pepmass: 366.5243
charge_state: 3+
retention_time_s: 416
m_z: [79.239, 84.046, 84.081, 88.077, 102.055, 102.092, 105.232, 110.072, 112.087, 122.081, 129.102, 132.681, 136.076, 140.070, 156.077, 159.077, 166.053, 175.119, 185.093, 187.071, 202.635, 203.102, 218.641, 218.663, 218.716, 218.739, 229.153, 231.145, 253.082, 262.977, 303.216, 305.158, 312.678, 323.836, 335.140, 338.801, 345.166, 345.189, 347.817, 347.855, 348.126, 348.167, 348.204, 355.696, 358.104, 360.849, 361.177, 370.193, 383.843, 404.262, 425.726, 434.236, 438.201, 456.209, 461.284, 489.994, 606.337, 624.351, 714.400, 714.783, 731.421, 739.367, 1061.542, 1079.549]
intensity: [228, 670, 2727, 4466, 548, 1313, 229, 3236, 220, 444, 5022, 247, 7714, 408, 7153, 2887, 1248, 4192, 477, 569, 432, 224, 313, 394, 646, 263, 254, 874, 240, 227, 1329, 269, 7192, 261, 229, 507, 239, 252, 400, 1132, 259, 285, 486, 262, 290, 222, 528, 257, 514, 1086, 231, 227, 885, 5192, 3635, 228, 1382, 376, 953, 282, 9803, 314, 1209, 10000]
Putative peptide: ETKDYGTKR
Conf.: 0.99
Mods: none; Formula: C46H76N14O17; Calculated monoisotopic mass: 1096.5513 Da; Precursor error: -0.2 ppm; Protein's organism: Homo sapiens; Neutral mass: 1096.551 Da; Residues the ladder does not order: E1-T2
Labelled peaks: 175.119 = y1 | 303.216 = y2 | 404.262 = y3 | 202.635 = y3^2 | 461.284 = y4 | 231.145 = y4^2 | 624.351 = y5 | 312.678 = y5^2 | 739.367 = y6 | 370.193 = y6^2 | 434.236 = y7^2 | 606.337 = y5-H2O | 425.726 = y7-NH3^2 | 456.209 = b4-H2O | 102.055 = a1 | 203.102 = a2 | 360.849 = precursor-NH3^3 | 84.046 = Imm-E-H2O | 84.081 = Imm-K-NH3 | 112.087 = Imm-R-NH3 | 136.076 = Imm-Y

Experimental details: Species sampled: Homo sapiens. Sample conditions: extract: MHC class I immunoprecipitated peptides. Keep in mind that nobody digested this sample with a protease before measuring it. Mass spectrometer: orbitrap.